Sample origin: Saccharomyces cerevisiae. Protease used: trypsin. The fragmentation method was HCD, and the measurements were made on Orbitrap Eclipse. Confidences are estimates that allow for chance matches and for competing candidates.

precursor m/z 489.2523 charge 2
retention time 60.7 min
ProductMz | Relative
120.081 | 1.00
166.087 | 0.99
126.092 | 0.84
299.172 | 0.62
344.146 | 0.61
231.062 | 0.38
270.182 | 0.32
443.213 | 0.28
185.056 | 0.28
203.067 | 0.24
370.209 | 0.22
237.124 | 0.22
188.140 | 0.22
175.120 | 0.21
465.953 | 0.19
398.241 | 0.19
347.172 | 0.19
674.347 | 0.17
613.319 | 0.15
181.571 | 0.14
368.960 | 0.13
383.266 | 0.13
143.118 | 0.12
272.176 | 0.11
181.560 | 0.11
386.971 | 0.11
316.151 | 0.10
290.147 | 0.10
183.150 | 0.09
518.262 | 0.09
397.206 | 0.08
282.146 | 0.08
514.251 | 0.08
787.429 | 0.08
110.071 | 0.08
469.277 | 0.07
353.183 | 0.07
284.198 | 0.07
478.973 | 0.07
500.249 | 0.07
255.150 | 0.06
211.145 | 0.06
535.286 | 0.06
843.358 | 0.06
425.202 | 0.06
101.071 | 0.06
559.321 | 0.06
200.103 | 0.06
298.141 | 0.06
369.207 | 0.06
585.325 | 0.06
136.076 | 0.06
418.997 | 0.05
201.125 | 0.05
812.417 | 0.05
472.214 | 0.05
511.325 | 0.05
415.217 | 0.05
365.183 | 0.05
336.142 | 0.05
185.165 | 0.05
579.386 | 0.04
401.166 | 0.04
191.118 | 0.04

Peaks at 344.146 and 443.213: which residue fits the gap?
The distance between the peaks is 99.067, which fits the residue mass of valine (V), 99.068.

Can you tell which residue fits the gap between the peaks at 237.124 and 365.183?
gap=128.059; residue=glutamine (Q); residue mass=128.059

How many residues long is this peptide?
Length: 8 residues.

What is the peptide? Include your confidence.
DDLVK(ac)QAF 0.99

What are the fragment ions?
101.071: Q immonium, 120.081: F immonium, 126.092: K(ac)-NH3 immonium, 143.118: K(ac) immonium, 166.087: y1+, 200.103: internal-QA, 203.067: a2+, 231.062: b2+, 237.124: y2+, 270.182: internal-VK(ac), 299.172: internal-K(ac)Q, 316.151: a3+, 344.146: b3+, 347.172: y3-H2O+, 365.183: y3+, 370.209: internal-K(ac)QA, 383.266: internal-LVK(ac), 398.241: internal-VK(ac)Q, 415.217: a4+, 425.202: b4-H2O+, 443.213: b4+, 469.277: internal-VK(ac)QA, 511.325: internal-LVK(ac)Q, 518.262: y4-NH3+, 535.286: y4+, 585.325: a5+, 613.319: b5+, 812.417: b7+

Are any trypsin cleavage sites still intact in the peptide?
No, none.

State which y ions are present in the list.
y1, y2, y3 and y4.

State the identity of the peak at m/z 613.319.
Ion b5+ is the peak at m/z 613.319: the first 5 residues (DDLVK), charge 1+.